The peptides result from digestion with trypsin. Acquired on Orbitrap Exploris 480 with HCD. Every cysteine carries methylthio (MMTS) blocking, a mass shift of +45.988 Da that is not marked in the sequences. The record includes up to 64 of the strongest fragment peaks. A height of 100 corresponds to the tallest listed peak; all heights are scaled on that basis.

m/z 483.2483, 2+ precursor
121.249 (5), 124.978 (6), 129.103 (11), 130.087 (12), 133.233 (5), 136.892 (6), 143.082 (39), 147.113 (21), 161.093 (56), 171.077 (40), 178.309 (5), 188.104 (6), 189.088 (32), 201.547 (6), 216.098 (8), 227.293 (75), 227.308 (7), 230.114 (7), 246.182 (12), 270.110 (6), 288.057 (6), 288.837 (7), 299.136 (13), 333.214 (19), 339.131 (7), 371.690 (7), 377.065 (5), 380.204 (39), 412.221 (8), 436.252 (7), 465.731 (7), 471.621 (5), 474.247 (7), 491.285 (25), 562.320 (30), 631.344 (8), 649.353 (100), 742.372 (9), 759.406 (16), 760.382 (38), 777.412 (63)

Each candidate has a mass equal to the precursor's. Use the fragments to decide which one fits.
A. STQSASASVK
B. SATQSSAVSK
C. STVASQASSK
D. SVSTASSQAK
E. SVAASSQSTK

Chosen: A (STQSASASVK). The counts of b and y ions that match are 8 for A, 3 for B, 3 for C, 1 for D and 1 for E.

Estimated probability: 99%
Peak annotations: 147.11 is y1 +K, 246.18 is y2 +V, 333.21 is y3 +S, 491.29 is y5 +SA, 562.32 is y6 +A, 649.35 is y7 +S, 777.41 is y8 +Q, 189.09 is b2 +ST, 129.10 is y1-H2O, 130.09 is y1-NH3, 631.34 is y7-H2O, 759.41 is y8-H2O, 760.38 is y8-NH3, 380.20 is y8-H2O(2+), 171.08 is b2-H2O, 299.14 is b3-H2O, 161.09 is a2, 474.25 is prec-H2O(2+), 188.10 is int QS-CO, 216.10 is int QS, 230.11 is int TQ